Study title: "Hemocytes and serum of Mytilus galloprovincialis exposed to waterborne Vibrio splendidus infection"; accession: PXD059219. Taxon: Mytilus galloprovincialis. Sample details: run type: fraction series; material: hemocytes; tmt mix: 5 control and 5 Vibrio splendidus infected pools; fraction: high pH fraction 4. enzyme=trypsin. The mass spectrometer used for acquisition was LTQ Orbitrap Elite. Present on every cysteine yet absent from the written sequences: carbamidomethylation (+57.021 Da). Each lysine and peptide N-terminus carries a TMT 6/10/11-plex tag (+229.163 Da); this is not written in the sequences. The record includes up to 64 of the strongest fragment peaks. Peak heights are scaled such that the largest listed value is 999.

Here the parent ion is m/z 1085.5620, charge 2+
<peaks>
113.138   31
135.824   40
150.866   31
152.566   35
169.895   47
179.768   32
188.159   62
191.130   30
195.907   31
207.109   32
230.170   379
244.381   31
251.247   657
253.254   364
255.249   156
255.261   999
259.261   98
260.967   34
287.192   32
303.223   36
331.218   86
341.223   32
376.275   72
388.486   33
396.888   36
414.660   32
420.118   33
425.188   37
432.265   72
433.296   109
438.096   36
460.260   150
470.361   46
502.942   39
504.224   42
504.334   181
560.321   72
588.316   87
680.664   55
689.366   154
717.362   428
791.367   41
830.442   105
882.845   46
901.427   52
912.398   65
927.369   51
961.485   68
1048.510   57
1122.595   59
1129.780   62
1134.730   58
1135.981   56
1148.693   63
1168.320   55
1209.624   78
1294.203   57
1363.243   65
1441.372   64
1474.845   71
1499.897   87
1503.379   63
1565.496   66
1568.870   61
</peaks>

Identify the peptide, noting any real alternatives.
TEQELMSGIEGFDAGK 99%

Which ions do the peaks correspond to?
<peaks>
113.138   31 ?
135.824   40 ?
150.866   31 ?
152.566   35 ?
169.895   47 ?
179.768   32 ?
188.159   62 ?
191.130   30 ?
195.907   31 ?
207.109   32 ?
230.170   379 intact tag
244.381   31 ?
251.247   657 ?
253.254   364 ?
255.249   156 ?
255.261   999 ?
259.261   98 ?
260.967   34 ?
287.192   32 ?
303.223   36 a1
331.218   86 b1
341.223   32 ?
376.275   72 y1
388.486   33 ?
396.888   36 ?
414.660   32 ?
420.118   33 ?
425.188   37 ?
432.265   72 a2
433.296   109 y2
438.096   36 ?
460.260   150 b2
470.361   46 ?
502.942   39 ?
504.224   42 ?
504.334   181 y3
560.321   72 a3
588.316   87 b3
680.664   55 ?
689.366   154 a4
717.362   428 b4
791.367   41 ?
830.442   105 b5
882.845   46 ?
901.427   52 ?
912.398   65 ?
927.369   51 ?
961.485   68 b6
1048.510   57 b7
1122.595   59 y9
1129.780   62 ?
1134.730   58 ?
1135.981   56 ?
1148.693   63 ?
1168.320   55 ?
1209.624   78 y10
1294.203   57 ?
1363.243   65 ?
1441.372   64 ?
1474.845   71 ?
1499.897   87 ?
1503.379   63 ?
1565.496   66 ?
1568.870   61 ?
</peaks>

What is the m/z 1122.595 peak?
m/z 1122.595 is y9: the last 9 residues (GIEGFDAGK), charge 1+.

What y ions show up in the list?
y1, y2, y3, y9 and y10.

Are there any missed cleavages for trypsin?
No missed cleavages.